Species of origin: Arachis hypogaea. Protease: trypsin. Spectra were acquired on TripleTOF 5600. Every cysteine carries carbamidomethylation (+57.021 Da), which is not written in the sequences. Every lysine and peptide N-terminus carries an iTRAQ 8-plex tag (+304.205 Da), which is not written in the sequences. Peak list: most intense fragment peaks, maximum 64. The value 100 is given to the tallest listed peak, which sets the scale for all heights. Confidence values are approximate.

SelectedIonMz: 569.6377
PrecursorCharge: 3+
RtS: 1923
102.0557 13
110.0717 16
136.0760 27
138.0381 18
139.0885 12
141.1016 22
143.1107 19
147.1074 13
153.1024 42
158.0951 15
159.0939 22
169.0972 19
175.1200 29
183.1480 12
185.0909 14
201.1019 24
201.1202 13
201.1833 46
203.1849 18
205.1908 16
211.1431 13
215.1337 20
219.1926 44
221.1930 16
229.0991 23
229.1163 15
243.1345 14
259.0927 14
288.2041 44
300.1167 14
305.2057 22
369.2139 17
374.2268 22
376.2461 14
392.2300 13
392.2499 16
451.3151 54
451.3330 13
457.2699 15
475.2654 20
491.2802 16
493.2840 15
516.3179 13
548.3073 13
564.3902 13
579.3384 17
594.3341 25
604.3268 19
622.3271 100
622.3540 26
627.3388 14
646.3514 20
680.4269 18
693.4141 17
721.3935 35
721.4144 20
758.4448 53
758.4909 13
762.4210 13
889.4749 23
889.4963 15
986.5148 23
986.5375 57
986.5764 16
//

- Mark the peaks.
  175.1200: y1 | 288.2041: y2 | 516.3179: y4 | 758.4448: y6 | 889.4749: y7 | 986.5375: y8 | 392.2499: b1 | 493.2840: b2 | 622.3271: b3 | 721.3935: b4 | 158.0951: y1-NH3 | 627.3388: y5-H2O | 475.2654: b2-H2O | 604.3268: b3-H2O | 594.3341: a3 | 693.4141: a4 | 102.0557: immonium E

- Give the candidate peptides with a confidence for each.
  STEVPMIEVELR (99%)

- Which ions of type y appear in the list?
  y1, y2, y4, y6, y7 and y8.

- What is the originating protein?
  Uncharacterized protein (Ahy_B04g071443, A0A444ZKQ4), residues 113 to 124; it is shared, with other genes numbering 1.

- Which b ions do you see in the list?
  b1, b2, b3 and b4.